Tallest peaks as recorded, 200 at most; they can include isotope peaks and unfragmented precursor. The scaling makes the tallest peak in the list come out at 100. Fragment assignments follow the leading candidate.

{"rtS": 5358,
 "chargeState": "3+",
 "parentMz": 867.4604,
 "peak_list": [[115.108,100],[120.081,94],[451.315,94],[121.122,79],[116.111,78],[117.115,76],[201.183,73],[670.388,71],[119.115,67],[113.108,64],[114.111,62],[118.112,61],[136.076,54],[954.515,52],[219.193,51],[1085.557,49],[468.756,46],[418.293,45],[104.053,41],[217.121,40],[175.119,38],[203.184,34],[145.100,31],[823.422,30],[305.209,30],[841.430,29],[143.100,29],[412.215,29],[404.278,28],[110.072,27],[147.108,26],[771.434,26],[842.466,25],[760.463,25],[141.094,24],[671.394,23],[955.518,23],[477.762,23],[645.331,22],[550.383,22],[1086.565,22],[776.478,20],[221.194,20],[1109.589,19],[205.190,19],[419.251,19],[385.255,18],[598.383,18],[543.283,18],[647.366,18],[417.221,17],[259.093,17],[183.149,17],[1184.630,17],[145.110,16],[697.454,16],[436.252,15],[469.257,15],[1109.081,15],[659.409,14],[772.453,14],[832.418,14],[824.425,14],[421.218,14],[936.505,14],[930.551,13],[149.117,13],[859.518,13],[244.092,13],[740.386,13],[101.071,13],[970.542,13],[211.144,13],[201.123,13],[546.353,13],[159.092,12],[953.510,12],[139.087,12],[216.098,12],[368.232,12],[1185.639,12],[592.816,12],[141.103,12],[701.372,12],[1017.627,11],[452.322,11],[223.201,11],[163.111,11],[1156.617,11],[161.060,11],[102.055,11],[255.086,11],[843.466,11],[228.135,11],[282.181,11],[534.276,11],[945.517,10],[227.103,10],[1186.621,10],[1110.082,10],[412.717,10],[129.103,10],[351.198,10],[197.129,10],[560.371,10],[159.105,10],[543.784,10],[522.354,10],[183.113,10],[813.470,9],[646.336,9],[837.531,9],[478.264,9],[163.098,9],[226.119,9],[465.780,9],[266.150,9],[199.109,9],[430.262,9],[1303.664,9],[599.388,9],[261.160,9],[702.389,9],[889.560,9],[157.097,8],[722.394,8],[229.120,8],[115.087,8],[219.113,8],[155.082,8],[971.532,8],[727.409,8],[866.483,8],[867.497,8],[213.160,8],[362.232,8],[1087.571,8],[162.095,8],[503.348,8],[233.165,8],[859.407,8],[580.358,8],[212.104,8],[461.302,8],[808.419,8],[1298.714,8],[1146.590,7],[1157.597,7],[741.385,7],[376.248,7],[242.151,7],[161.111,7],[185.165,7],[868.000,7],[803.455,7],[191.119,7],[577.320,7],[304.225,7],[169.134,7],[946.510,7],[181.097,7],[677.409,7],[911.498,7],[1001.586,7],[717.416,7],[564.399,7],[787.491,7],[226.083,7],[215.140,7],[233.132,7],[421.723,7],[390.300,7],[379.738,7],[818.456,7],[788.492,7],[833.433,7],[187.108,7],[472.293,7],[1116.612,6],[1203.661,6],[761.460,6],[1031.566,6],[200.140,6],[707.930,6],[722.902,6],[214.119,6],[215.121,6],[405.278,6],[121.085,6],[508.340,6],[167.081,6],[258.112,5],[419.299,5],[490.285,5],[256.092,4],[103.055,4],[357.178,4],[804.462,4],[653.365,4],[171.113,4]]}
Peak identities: y1 +R 175.119 | y3 +PI 385.255 | y4 +S 472.293 | y6 +PT 670.388 | y7 +T 771.434 | y8 +A 842.466 | y9 +Q 970.542 | y10^2+ +D 543.283 | y12 +FA 1303.664 | b1 +[iTRAQ8plex]-G 362.232 | b4 +AGS 577.320 | b5 +Y 740.386 | b6 +T 841.430 | b7 +I 954.515 | b8 +M 1085.557 | b9 +V 1184.630 | y3-17 368.232 | y4-17^2+ 228.135 | y6-17 653.365 | y9-17 953.510 | y10-18^2+ 534.276 | b6-18 823.422 | b7-18 936.505 | int. AGS 216.098 | imm Q 101.071 | imm M 104.053 | imm Y 136.076 | tag reporter 113.108 | tag reporter 114.111 | tag reporter 115.108 | tag reporter 116.111 | tag reporter 117.115 | tag reporter 118.112 | tag reporter 119.115 | tag reporter 121.122 | y10^2+ iso1 543.784 | y6 iso1 671.394 | b5 iso1 741.385 | b6-18 iso1 824.425 | y8 iso1 843.466 | b7 iso1 955.518 | b8 iso1 1086.565 | b8 iso2 1087.571 | b9 iso1 1185.639
First choice: [iTRAQ8plex]-GAGSYTIMVLFADQATPTSPIR
Probability: 99%
Chemical formula: C109[13C]7H186N29[15N]O35S
Calculated mass: 2599.3623 Da
Precursor error: -1.1 ppm
Matched intensity: 39%
Bond coverage: 16 of 21
Protein: Filamin-A (FLNA, P21333)
Protein positions: 842-863
Neutral mass: 2599.359 Da
Residues the ladder does not order: A2-S4, F11-A12, P17-T18, P20-I21

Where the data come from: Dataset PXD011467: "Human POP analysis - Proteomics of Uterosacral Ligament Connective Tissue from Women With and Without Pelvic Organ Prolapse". Organism of origin: Homo sapiens. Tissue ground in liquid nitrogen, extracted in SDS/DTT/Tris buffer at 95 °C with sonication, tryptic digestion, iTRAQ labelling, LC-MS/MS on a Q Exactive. Conditions of this sample: material: uterosacral ligament connective tissue. Proteins were subjected to digestion with trypsin. Acquisition was done on Q Exactive.